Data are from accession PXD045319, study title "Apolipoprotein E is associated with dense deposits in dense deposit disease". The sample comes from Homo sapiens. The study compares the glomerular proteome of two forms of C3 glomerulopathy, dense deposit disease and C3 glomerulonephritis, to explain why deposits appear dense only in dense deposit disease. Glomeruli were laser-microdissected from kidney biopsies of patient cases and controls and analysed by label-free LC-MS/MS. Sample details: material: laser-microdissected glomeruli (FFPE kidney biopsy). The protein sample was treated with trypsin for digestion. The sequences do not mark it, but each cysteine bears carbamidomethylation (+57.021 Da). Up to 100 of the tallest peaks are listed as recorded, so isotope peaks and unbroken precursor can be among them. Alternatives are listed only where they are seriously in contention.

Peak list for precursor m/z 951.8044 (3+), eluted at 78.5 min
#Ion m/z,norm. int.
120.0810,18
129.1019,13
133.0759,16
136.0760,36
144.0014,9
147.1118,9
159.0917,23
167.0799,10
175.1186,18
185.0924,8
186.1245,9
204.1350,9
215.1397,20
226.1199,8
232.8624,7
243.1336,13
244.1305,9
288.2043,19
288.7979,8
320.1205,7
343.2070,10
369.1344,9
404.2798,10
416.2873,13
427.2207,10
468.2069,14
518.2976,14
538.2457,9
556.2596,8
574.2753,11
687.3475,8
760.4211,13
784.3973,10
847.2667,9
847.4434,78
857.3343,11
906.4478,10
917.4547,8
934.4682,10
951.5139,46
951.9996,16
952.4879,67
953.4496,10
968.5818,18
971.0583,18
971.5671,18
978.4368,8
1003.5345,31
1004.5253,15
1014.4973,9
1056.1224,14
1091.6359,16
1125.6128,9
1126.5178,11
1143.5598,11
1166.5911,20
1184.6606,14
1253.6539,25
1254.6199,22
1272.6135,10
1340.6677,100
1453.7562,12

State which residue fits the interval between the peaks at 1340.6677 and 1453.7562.
Between the peaks lies a gap of 113.0885, matching leucine or isoleucine (L/I), for which the residue mass is 113.0841.

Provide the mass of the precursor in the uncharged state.
Subtract 1.00728 from the m/z and multiply the result by 3: 2852.391 Da.

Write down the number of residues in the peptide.
It has 24 residues.

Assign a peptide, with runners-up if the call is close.
* ELTTEIDNNIEQISSYK(+27.99)SEITELR | highly likely, 90%

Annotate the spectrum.
136.0760 imm(Y)
175.1186 y1
215.1397 a2
226.1199 K(+27.99)S-H2O internal
243.1336 b2
244.1305 K(+27.99)S internal
288.2043 y2
427.2207 b4-H2O
518.2976 y4
556.2596 b5-H2O
574.2753 b5
687.3475 b6
760.4211 y6
847.4434 y7
1003.5345 y8
1126.5178 b10-NH3
1143.5598 b10
1166.5911 y9
1253.6539 y10
1272.6135 b11
1340.6677 y11
1453.7562 y12

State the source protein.
Keratin, type I cytoskeletal 10 (KRT10, P13645), residues 346 to 369.

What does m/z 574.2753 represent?
The peak at m/z 574.2753 belongs to b5, i.e. the first 5 residues (ELTTE), charge 1+.

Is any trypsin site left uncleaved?
None present.

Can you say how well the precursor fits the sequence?
The calculated m/z is 951.8049, so the error is -0.5 ppm.